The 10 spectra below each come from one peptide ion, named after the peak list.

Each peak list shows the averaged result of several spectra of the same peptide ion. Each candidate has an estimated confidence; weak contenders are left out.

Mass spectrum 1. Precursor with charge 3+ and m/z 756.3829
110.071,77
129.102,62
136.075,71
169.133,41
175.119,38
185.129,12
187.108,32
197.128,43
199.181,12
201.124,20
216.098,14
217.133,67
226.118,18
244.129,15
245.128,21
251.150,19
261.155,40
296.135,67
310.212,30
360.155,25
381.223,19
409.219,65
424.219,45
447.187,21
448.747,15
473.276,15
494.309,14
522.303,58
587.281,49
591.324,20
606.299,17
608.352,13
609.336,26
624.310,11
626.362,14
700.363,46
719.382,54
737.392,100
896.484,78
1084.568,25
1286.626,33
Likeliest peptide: TGHLLSQPFN[Deamidated]SSTPVLYYNK
Probability: 99%
Mods: deamidation on N10
Intensity explained: 90%
Matched peaks: 110.071: immonium H | 129.102: y1-H2O | 136.075: immonium Y | 169.133: internal PV-CO | 197.128: internal PV | 201.124: internal LS | 216.098: internal SQ | 217.133: internal PF-CO | 226.118: internal QP | 244.129: y2-NH3 | 245.128: internal PF | 251.150: internal HL | 261.155: y2 | 296.135: b3 | 310.212: internal PVL | 360.155: internal PFN[Deamidated] | 381.223: a4 | 409.219: b4 | 424.219: y3 | 447.187: internal PFN[Deamidated]S | 448.747: y7 2+ | 473.276: internal PVLY | 494.309: a5 | 522.303: b5 | 587.281: y4 | 591.324: b6-H2O | 609.336: b6 | 700.363: y5 | 719.382: b7-H2O | 737.392: b7 | 896.484: y7 | 1084.568: y9 | 1286.626: y11

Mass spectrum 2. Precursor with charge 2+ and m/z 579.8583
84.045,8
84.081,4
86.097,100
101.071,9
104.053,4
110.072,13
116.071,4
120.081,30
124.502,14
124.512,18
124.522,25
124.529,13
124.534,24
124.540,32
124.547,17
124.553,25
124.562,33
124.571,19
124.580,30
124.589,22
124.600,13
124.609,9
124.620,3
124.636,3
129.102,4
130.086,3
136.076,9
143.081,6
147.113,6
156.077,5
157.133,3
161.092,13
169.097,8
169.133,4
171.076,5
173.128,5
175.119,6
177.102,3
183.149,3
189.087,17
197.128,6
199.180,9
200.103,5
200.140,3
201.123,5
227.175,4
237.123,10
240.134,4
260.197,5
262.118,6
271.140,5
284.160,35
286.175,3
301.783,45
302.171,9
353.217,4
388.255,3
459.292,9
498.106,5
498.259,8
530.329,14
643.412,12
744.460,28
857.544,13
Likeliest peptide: TSLLTLAAQLK
Probability: 99%
Mods: none
Intensity explained: 37%
Matched peaks: 84.045: immonium Q-NH3 | 84.081: immonium K-NH3 | 86.097: immonium L/I | 101.071: immonium Q | 129.102: y1-H2O | 130.086: y1-NH3 | 147.113: y1 | 161.092: a2 | 171.076: b2-H2O | 189.087: b2 | 260.197: y2 | 271.140: internal AAQ | 284.160: b3-H2O | 286.175: internal TLA | 302.171: b3 | 388.255: y3 | 459.292: y4 | 530.329: y5 | 643.412: y6 | 744.460: y7 | 857.544: y8

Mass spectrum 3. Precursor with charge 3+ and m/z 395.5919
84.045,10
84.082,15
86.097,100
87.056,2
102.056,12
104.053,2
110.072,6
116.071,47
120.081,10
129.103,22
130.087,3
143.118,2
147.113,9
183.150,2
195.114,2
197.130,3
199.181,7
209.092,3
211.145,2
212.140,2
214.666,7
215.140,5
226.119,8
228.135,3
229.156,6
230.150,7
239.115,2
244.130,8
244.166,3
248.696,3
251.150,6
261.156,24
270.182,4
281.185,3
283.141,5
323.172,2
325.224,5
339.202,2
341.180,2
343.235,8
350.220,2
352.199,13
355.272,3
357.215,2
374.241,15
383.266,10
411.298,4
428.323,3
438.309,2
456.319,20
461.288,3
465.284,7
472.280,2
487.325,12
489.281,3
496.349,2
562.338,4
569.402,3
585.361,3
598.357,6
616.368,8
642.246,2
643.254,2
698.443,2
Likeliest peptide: TKLILELLNK
Probability: 99%
Mods: none
Intensity explained: 61%
Matched peaks: 84.045: immonium E-H2O | 84.082: immonium K-NH3 | 86.097: immonium L/I | 87.056: immonium N | 102.056: immonium E | 129.103: y1-H2O | 130.087: y1-NH3 | 147.113: y1 | 212.140: b2-H2O | 228.135: internal LN | 230.150: b2 | 244.130: y2-NH3 | 244.166: y4 2+ | 261.156: y2 | 325.224: b3-H2O | 343.235: b3 | 355.272: internal KLI | 357.215: y3-NH3 | 374.241: y3 | 428.323: a4 | 438.309: b4-H2O | 456.319: b4 | 487.325: y4 | 569.402: b5 | 598.357: y5-H2O | 616.368: y5 | 698.443: b6

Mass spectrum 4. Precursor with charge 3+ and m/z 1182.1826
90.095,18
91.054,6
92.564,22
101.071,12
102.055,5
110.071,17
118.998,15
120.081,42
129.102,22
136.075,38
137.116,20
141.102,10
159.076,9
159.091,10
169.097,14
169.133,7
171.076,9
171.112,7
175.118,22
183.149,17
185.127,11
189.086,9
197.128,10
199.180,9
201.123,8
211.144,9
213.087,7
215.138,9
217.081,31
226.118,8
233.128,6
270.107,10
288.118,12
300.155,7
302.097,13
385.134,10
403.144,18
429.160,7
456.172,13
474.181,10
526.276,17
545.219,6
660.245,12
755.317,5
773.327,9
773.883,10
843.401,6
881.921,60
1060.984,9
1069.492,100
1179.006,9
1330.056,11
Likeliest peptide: TDADAADLITSDCDPYDSEFITGERTSEGFFR
Probability: 90%
Mods: none
Intensity explained: 66%
Matched peaks: 102.055: immonium E | 120.081: immonium F | 136.075: immonium Y | 159.076: internal TG | 175.118: y1 | 189.086: a2 | 197.128: internal IT-H2O | 213.087: internal DP | 215.138: internal IT | 217.081: b2 | 270.107: b3-H2O | 288.118: b3 | 300.155: internal ADL | 302.097: internal DAD | 385.134: b4-H2O | 403.144: b4 | 456.172: b5-H2O | 474.181: b5 | 526.276: y4 | 545.219: b6 | 660.245: b7 | 755.317: b8-H2O | 773.327: b8 | 773.883: y13 2+ | 843.401: y7 | 881.921: y15 2+ | 1060.984: y18-NH3 2+ | 1069.492: y18 2+ | 1330.056: y23 2+

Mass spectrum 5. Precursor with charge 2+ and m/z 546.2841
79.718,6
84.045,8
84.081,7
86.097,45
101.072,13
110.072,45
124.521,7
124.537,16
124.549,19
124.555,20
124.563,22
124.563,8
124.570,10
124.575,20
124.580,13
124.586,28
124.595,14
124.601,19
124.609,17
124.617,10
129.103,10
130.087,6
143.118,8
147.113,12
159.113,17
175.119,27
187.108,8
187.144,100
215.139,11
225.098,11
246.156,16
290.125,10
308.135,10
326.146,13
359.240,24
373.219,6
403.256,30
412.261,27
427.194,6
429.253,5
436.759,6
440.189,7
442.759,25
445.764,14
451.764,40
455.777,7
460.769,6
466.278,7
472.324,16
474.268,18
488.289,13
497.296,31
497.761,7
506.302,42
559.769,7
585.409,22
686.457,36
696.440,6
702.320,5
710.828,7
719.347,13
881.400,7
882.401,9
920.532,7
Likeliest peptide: T[Phospho]SHTLILAR
Probability: 85%
Next best: TS[Phospho]HTLILAR (prob. 10%)
The fragments leave the site open.
Mods: phosphorylation on T1
Intensity explained: 33%
Matched peaks, assuming the first: 86.097: immonium L/I | 110.072: immonium H | 175.119: y1 | 246.156: y2 | 308.135: b3-H3PO4 | 326.146: internal SHT | 359.240: y3 | 403.256: y7-H2O 2+ | 412.261: y7 2+ | 455.777: y8 2+ | 472.324: y4 | 497.296: precursor-H3PO4 2+ | 585.409: y5 | 686.457: y6

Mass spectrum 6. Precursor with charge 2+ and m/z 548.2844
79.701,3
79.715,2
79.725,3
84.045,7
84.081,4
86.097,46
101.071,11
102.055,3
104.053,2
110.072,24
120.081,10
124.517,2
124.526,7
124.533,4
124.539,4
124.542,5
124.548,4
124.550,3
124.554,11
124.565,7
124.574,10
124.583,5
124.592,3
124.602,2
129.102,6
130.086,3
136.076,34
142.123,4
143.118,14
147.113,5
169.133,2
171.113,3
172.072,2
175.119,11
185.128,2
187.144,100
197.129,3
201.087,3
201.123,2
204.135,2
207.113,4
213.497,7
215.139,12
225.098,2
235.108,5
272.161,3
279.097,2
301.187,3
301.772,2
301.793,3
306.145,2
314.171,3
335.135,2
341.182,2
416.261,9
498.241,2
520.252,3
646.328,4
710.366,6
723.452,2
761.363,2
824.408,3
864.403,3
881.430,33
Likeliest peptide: TIGNYMGALR
Probability: 99%
Mods: none
Intensity explained: 58%
Matched peaks: 86.097: immonium L/I | 104.053: immonium M | 136.076: immonium Y | 143.118: internal IG-CO | 171.113: internal IG | 172.072: internal GN | 175.119: y1 | 185.128: internal AL | 187.144: a2 | 197.129: b2-H2O | 215.139: b2 | 272.161: b3 | 335.135: internal GNY | 416.261: y4 | 710.366: y6 | 824.408: y7 | 864.403: y8-NH3 | 881.430: y8

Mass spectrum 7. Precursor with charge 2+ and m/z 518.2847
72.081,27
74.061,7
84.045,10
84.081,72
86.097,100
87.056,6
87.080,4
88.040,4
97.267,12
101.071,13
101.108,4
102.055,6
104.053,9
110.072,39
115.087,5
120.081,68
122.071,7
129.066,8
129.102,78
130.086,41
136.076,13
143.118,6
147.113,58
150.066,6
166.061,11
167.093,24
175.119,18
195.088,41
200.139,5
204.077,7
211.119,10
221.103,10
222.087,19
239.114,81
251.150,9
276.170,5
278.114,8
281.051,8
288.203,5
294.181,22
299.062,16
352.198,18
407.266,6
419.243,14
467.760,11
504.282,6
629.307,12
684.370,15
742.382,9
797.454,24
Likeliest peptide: THLYNLFK
Probability: 99%
Mods: none
Intensity explained: 72%
Matched peaks: 74.061: a1 | 84.081: immonium K-NH3 | 86.097: immonium L/I | 87.056: immonium N | 101.108: immonium K | 110.072: immonium H | 120.081: immonium F | 129.102: y1-H2O | 130.086: y1-NH3 | 136.076: immonium Y | 147.113: y1 | 211.119: a2 | 221.103: b2-H2O | 239.114: b2 | 251.150: internal HL | 276.170: y2-H2O | 278.114: internal YN | 294.181: y2 | 352.198: b3 | 407.266: y3 | 467.760: y7 2+ | 504.282: y4-NH3 | 629.307: b5 | 684.370: y5 | 742.382: b6 | 797.454: y6

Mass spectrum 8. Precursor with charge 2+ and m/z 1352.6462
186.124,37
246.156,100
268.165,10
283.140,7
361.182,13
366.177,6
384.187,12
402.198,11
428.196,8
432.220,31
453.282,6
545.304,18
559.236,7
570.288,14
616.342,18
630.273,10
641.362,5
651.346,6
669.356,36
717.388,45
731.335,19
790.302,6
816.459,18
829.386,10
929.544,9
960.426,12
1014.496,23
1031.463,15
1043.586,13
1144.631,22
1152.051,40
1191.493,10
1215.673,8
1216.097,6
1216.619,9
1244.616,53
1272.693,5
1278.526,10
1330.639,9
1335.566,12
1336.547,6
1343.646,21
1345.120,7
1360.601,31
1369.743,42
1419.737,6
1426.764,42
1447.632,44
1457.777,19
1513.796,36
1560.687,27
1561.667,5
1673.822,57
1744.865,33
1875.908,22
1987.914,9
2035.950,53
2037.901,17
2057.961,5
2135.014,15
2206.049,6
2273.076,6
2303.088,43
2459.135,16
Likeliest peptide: TDGKPAVC[Carbamidomethyl]MAC[Carbamidomethyl]SGPGATNLVTAIADAR
Probability: 99%
Mods: carbamidomethylation on C8 and carbamidomethylation on C11
Intensity explained: 81%
Matched peaks: 186.124: internal GK | 246.156: y2 | 268.165: internal PAV | 283.140: internal GPGA | 361.182: y3 | 384.187: b4-H2O | 402.198: b4 | 428.196: internal PAVC[Carbamidomethyl] | 432.220: y4 | 545.304: y5 | 559.236: internal PAVC[Carbamidomethyl]M | 570.288: b6 | 616.342: y6 | 630.273: internal PAVC[Carbamidomethyl]MA | 641.362: a7 | 651.346: b7-H2O | 669.356: b7 | 717.388: y7 | 816.459: y8 | 829.386: b8 | 929.544: y9 | 960.426: b9 | 1031.463: b10 | 1043.586: y10 | 1144.631: y11 | 1152.051: y23 2+ | 1191.493: b11 | 1215.673: y12 | 1216.097: y24 2+ | 1216.619: y24 2+ isotope | 1244.616: y25 2+ | 1272.693: y13 | 1278.526: b12 | 1343.646: precursor-H2O 2+ | 1369.743: y14 | 1426.764: y15 | 1513.796: y16 | 1673.822: y17 | 1744.865: y18 | 1875.908: y19 | 1987.914: b20 | 2035.950: y20 | 2135.014: y21 | 2206.049: y22 | 2273.076: b23 | 2303.088: y23 | 2459.135: b25

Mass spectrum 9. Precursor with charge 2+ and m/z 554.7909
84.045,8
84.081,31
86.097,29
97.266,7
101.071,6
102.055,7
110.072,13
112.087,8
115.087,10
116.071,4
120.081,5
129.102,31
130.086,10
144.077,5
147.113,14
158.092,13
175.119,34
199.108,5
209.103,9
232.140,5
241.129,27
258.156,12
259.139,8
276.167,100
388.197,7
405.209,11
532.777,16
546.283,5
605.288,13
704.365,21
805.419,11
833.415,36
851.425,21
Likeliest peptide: TRFVAEETR
Probability: 99%
Mods: none
Intensity explained: 61%
Matched peaks: 84.045: immonium E-H2O | 102.055: immonium E | 112.087: immonium R-NH3 | 120.081: immonium F | 158.092: y1-NH3 | 175.119: y1 | 241.129: b2-NH3 | 258.156: b2 | 259.139: y2-NH3 | 276.167: y2 | 388.197: b3-NH3 | 605.288: y5 | 704.365: b6 | 805.419: a7 | 833.415: b7 | 851.425: y7

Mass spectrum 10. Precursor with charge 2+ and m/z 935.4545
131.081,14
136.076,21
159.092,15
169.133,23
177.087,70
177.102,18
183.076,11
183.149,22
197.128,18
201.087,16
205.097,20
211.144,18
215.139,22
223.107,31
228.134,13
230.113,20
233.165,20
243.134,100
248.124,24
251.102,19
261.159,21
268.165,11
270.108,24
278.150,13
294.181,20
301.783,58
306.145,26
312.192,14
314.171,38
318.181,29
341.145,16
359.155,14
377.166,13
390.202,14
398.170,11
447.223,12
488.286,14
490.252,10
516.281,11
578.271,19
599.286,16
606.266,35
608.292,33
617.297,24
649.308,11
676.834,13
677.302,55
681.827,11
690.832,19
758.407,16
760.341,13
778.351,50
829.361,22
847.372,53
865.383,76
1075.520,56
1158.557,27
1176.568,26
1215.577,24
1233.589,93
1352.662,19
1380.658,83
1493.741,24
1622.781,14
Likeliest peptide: SYFAHATSPLTGFLEASA
Probability: 99%
Mods: none
Intensity explained: 84%
Matched peaks: 136.076: immonium Y | 177.087: y2 | 177.102: internal GF-CO | 183.076: internal EA-H2O | 183.149: internal PL-CO | 197.128: internal LT-H2O | 201.087: internal EA | 205.097: internal GF | 211.144: internal PL | 215.139: internal LT | 223.107: a2 | 230.113: y3-H2O | 233.165: internal FL-CO | 243.134: internal LE | 248.124: y3 | 251.102: b2 | 261.159: internal FL | 294.181: internal PLT-H2O | 306.145: internal TGF | 312.192: internal PLT | 314.171: internal LEA | 318.181: internal GFL | 359.155: y4-H2O | 377.166: y4 | 390.202: internal FLE | 398.170: b3 | 447.223: internal GFLE | 490.252: y5 | 516.281: internal PLTGF | 578.271: a5 | 606.266: b5 | 608.292: b12-H2O 2+ | 617.297: b12 2+ | 649.308: a6 | 677.302: b6 | 681.827: b13-H2O 2+ | 690.832: b13 2+ | 760.341: b7-H2O | 778.351: b7 | 847.372: b8-H2O | 865.383: b8 | 1075.520: b10 | 1158.557: b11-H2O | 1176.568: b11 | 1215.577: b12-H2O | 1233.589: b12 | 1352.662: a13 | 1380.658: b13 | 1493.741: b14 | 1622.781: b15

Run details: The biological material was derived from Escherichia coli. Spectra were acquired by HCD fragmentation.